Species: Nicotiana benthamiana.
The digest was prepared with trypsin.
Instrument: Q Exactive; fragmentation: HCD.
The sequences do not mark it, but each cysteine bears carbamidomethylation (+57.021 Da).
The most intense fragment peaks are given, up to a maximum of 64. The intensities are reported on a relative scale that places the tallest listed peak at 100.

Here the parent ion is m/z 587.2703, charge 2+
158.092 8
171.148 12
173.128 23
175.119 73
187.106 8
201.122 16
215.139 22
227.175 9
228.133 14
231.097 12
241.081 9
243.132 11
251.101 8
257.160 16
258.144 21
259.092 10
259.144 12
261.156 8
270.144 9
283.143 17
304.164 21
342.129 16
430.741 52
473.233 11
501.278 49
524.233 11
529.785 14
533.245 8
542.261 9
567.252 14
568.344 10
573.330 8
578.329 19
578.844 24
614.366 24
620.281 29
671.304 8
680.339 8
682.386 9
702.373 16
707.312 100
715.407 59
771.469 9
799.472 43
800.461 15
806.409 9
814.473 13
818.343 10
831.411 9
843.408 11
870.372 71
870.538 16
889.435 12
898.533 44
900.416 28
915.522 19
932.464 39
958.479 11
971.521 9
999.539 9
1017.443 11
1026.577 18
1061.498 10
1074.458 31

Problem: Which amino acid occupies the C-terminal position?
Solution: R, arginine.

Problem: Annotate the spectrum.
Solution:
y1 175.119
y4 533.245
y5 620.281
y6 707.312
y7 870.372
y8 1017.443
y9 1074.458
b3 304.164
y1-17 158.092

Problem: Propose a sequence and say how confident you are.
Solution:
  VGFYSSTCPR 0.99
Apparently also in the isolation window: EETVTLGPATR/2 at m/z 587.31, with b2 259.092, y5 501.278, y7 715.407, y8 814.473, y9 915.522